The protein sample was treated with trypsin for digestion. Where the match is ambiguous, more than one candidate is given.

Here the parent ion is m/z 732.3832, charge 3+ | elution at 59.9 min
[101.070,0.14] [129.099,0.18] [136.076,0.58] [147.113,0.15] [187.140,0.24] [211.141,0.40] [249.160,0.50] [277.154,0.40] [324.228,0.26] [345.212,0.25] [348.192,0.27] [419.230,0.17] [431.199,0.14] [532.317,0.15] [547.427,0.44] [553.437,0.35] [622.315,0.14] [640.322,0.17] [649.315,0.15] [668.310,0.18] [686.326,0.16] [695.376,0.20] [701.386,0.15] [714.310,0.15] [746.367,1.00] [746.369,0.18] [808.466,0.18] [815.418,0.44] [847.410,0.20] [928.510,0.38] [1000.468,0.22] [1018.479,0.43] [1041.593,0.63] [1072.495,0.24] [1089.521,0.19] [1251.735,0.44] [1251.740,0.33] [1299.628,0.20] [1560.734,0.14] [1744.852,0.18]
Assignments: 147.11 (y1+) | 649.32 (y6+) | 746.37 (y7+) | 847.41 (y8+) | 1018.48 (y10+) | 1089.52 (y11+) | 277.15 (b2+) | 348.19 (b3+) | 419.23 (b4+) | 695.38 (b6+) | 808.47 (b7+) | 1000.47 (y10-H2O+) | 1072.50 (y11-NH3+) | 249.16 (a2+) | 136.08 (imm(Y))
Rank 1: YLAAYLLLNAAGNTPSSDNVK
Assignment confidence: secure
Mods: none; Calculated monoisotopic mass: 2194.1270 Da; Mass error: +0.4 ppm; Explained intensity: 43%; Backbone bonds with an ion: 11 of 20; Residues whose order the peaks leave open: Y1-L2, Y5-L6, L8-A10, G12-N13, S16-V20